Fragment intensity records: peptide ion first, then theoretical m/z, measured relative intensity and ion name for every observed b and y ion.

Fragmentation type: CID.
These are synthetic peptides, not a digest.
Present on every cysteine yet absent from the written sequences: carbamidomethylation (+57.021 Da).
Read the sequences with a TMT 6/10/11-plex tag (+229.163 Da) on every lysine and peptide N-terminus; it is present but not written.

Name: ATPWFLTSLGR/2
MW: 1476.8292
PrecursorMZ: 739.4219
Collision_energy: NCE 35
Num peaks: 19
301.207 27 b1
345.224 2 y3
402.255 38 b2
432.257 5 y4
533.304 9 y5
538.798 1 y9^2+
589.322 2 y10^2+
646.388 11 y6
685.387 18 b4
793.457 11 y7
832.456 34 b5
945.540 17 b6
979.536 7 y8
1046.587 12 b7
1076.589 100 y9
1133.619 11 b8
1177.636 31 y10
1246.703 2 b9
1303.725 10 b10

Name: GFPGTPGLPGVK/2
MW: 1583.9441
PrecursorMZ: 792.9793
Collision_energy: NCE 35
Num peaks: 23
287.192 12 b1
376.276 17 y1
434.260 43 b2
448.792 2 y7^2+
475.344 5 y2
531.313 2 b3
532.366 3 y3
576.353 3 y10^2+
588.334 6 b4
629.418 100 y4
649.887 3 y11^2+
689.382 45 b5
742.502 5 y5
799.524 3 y6
843.456 8 b7
896.577 66 y7
956.540 43 b8
997.624 4 y8
1054.646 4 y9
1110.615 3 b10
1151.699 52 y10
1209.683 9 b11
1298.767 2 y11

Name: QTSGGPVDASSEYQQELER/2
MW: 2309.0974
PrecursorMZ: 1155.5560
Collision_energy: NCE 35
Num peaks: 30
358.229 6 b1
417.246 4 y3
459.276 5 b2
546.308 9 b3
603.330 7 b4
660.351 11 b5
674.347 4 y5
757.404 2 b6
802.405 4 y6
856.473 12 b7
965.469 17 y7
971.500 83 b8
1042.537 9 b9
1094.511 4 y8
1129.569 9 b10
1181.543 8 y9
1216.601 2 b11
1268.575 11 y10
1339.612 100 y11
1345.643 11 b12
1454.639 15 y12
1508.707 5 b13
1553.708 1 y13
1636.765 6 b14
1650.761 11 y14
1707.782 5 y15
1764.824 13 b15
1851.836 6 y17
1893.866 4 b16
1952.883 9 y18

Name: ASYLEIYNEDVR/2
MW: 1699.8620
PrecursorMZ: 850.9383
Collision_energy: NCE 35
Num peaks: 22
274.187 59 y2
301.207 7 b1
388.239 8 b2
389.214 7 y3
518.257 1 y4
551.303 20 b3
632.300 6 y5
657.322 2 y10^2+
664.387 19 b4
793.429 53 b5
795.363 19 y6
906.513 35 b6
908.447 28 y7
1037.490 16 y8
1069.577 17 b7
1150.574 14 y9
1183.620 6 b8
1312.662 9 b9
1313.637 15 y10
1400.669 12 y11
1427.689 100 b10
1526.758 7 b11

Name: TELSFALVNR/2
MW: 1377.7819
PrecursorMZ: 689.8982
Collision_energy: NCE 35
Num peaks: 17
289.162 6 y2
331.218 28 b1
388.230 12 y3
460.260 98 b2
501.314 16 y4
572.352 22 y5
573.345 51 b3
660.377 44 b4
719.420 27 y6
806.452 69 y7
807.445 61 b5
878.482 96 b6
919.536 100 y8
991.566 99 b7
1048.579 62 y9
1090.635 57 b8
1204.677 46 b9

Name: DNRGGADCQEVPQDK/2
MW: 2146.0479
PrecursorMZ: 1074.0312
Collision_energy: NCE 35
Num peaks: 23
345.197 1 b1
376.276 27 y1
491.303 2 y2
602.272 1 b9^2+
615.341 2 b3
716.414 55 y4
800.421 3 b6
815.482 16 y5
828.883 1 b13^2+
844.915 2 y13^2+
886.397 25 b14^2+
901.936 100 y14^2+
915.448 59 b7
944.525 3 y6
1203.537 2 b9
1232.614 36 y8
1332.580 15 b10
1431.648 22 b11
1475.700 1 y11
1532.721 2 y12
1656.760 1 b13
1771.787 24 b14
1802.865 3 y14

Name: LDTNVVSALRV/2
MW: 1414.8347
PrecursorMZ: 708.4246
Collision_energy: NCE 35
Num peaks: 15
343.254 20 b1
458.309 72 y4
545.341 28 y5
559.329 8 b3
644.409 16 y6
649.885 56 b10^2+
673.372 28 b4
743.477 8 y7
772.440 36 b5
857.520 12 y8
871.509 28 b6
958.541 100 b7
1029.578 16 b8
1073.595 28 y10
1142.662 8 b9

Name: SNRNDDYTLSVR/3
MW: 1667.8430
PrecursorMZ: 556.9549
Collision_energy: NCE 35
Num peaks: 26
175.119 7 y1
274.187 1 y2
294.177 7 b3^2+
317.202 2 b1
351.198 7 b4^2+
361.219 7 y3
408.712 79 b5^2+
427.224 2 y7^2+
431.245 5 b2
466.225 100 b6^2+
474.303 13 y4
484.738 2 y8^2+
541.759 19 y9^2+
575.351 16 y5
587.346 3 b3
598.281 13 b8^2+
619.810 3 y10^2+
654.823 15 b9^2+
676.831 4 y11^2+
698.339 30 b10^2+
701.389 1 b4
738.414 74 y6
747.873 15 b11^2+
853.441 28 y7
968.468 2 y8
1082.511 2 y9

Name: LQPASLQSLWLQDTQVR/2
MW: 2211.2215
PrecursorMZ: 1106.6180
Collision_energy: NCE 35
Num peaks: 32
343.254 13 b1
402.246 2 y3
471.313 49 b2
503.294 42 y4
568.366 2 b3
618.321 7 y5
639.403 10 b4
726.435 14 b5
746.379 11 y6
822.939 1 y14^2+
839.519 11 b6
859.463 19 y7
871.465 2 y15^2+
935.495 1 y16^2+
967.577 16 b7
1045.542 29 y8
1054.609 11 b8
1158.627 10 y9
1167.693 19 b9
1245.659 23 y10
1353.773 17 b10
1373.717 19 y11
1466.857 13 b11
1486.801 14 y12
1573.833 16 y13
1594.915 8 b12
1644.870 5 y14
1709.942 41 b13
1741.923 100 y15
1810.990 1 b14
1869.982 15 y16
1939.049 2 b15

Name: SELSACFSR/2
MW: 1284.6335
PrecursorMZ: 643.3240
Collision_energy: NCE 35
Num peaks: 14
262.151 5 y2
317.202 25 b1
409.219 13 y3
446.245 100 b2
559.329 59 b3
569.250 13 y4
646.361 23 b4
717.398 62 b5
727.319 57 y6
840.403 100 y7
877.429 87 b6
969.446 39 y8
1024.497 41 b7
1111.529 44 b8

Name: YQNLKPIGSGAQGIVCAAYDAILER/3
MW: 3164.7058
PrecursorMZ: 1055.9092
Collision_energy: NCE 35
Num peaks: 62
393.234 8 b1
417.246 7 y3
521.292 7 b2
530.330 5 y4
553.342 61 b5^2+
591.285 5 y10^2+
601.367 55 y5
601.869 21 b6^2+
635.335 12 b3
658.411 29 b7^2+
686.921 14 b8^2+
697.361 4 y12^2+
716.394 13 y6
725.872 5 y13^2+
730.437 18 b9^2+
748.419 14 b4
758.948 27 b10^2+
794.467 39 b11^2+
825.419 2 y15^2+
853.930 4 y16^2+
858.496 64 b12^2+
879.457 17 y7
887.007 37 b13^2+
897.446 4 y17^2+
925.957 3 y18^2+
943.549 100 b14^2+
950.494 25 y8
982.499 4 y19^2+
993.083 50 b15^2+
1021.531 34 y9
1031.025 17 y20^2+
1073.098 17 b16^2+
1105.677 32 b5
1108.617 20 b17^2+
1144.135 27 b18^2+
1181.562 45 y10
1202.730 4 b6
1209.654 16 y21^2+
1225.667 11 b19^2+
1266.196 7 y22^2+
1280.630 54 y11
1283.180 39 b20^2+
1315.814 10 b7
1318.699 13 b21^2+
1323.218 6 y23^2+
1375.241 23 b22^2+
1387.247 10 y24^2+
1393.714 10 y12
1431.783 1 b23^2+
1450.736 27 y13
1459.867 7 b9
1496.304 18 b24^2+
1516.889 3 b10
1578.794 10 y14
1587.926 5 b11
1649.832 2 y15
1706.853 6 y16
1715.984 3 b12
1773.006 1 b13
1793.885 3 y17
1850.906 6 y18
1886.090 5 b14

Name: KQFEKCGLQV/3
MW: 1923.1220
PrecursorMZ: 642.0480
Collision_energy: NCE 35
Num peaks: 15
294.218 17 b1^2+
358.247 25 b2^2+
431.781 25 b3^2+
496.302 75 b4^2+
587.428 17 b1
605.329 8 y8^2+
674.931 25 b5^2+
754.947 17 b6^2+
783.457 42 b7^2+
840.000 100 b8^2+
904.029 25 b9^2+
933.539 25 y6
991.598 8 b4
1062.582 8 y7
1209.650 8 y8

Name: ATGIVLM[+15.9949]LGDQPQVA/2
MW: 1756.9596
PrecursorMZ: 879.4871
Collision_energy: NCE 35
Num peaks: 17
301.207 4 b1
414.235 33 y4
542.293 4 y5
572.361 22 b4
657.320 7 y6
671.429 70 b5
714.342 22 y7
784.513 78 b6
827.426 19 y8
931.548 22 b7
974.461 15 y9
1044.632 22 b8
1087.545 15 y10
1101.654 7 b9
1186.614 7 y11
1216.681 11 b10
1344.740 100 b11

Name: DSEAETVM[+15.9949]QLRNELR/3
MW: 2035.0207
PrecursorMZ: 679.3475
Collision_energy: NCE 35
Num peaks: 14
288.203 86 y2
345.197 10 b1
531.289 10 y4
561.272 14 b3
632.309 14 b4
638.346 29 y10^2+
738.385 5 y12^2+
761.352 33 b5
810.398 5 b12^2+
846.423 10 y14^2+
862.399 14 b6
874.920 100 b13^2+
931.462 38 b14^2+
961.468 10 b7